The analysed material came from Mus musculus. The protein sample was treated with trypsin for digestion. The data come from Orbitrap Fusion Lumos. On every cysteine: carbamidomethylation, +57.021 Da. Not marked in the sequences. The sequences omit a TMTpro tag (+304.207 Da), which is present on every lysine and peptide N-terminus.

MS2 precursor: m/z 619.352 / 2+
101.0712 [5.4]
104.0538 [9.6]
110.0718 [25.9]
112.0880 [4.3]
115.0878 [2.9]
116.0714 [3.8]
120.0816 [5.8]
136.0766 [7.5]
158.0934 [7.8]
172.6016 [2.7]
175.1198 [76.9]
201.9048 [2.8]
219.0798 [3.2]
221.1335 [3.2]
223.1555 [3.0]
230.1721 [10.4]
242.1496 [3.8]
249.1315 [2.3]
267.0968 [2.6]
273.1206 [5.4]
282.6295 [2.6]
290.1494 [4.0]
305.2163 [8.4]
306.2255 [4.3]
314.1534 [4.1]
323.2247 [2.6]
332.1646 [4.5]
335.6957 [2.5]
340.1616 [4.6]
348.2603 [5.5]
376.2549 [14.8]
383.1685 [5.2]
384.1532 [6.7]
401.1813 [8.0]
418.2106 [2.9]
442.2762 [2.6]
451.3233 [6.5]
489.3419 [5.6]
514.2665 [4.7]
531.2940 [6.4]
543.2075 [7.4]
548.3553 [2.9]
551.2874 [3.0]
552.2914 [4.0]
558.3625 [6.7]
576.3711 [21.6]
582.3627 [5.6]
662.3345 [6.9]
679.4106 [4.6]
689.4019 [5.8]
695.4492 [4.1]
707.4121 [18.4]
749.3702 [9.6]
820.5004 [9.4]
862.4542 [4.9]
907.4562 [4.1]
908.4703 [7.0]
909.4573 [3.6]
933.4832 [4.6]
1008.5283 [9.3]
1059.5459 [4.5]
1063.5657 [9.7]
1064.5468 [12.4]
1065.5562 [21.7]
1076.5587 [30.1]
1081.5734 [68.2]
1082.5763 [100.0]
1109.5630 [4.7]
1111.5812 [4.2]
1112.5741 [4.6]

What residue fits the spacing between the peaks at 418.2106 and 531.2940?
The match is leucine or isoleucine (L/I): gap 113.0834, residue mass 113.0841.

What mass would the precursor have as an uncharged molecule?
The m/z less the proton mass (1.00728), all multiplied by 2, is 1236.689 Da.

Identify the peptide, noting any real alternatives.
ALSMLQDR
Posterior probability: 99%

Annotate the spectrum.
  175.1198 y1
  576.3711 b3
  707.4121 b4
  376.2549 b1
  104.0538 immonium M
  749.3702 y6
  820.5004 b5
  305.2163 whole tag
  401.1813 y3-NH3
  158.0934 y1-NH3
  662.3345 y5
  558.3625 b3-H2O
  531.2940 y4
  689.4019 b4-H2O
  489.3419 b2
  348.2603 a1
  101.0712 immonium Q
  273.1206 y2-NH3
  862.4542 y7
  514.2665 y4-NH3
  332.1646 int(LSM)
  112.0880 immonium R-NH3
  290.1494 y2
  418.2106 y3

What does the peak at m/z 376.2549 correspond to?
Peak m/z 376.2549 -> b1: the first residue (A), charge 1+.

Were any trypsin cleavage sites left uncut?
No missed cleavages.

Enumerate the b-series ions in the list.
b1, b2, b3, b4 and b5.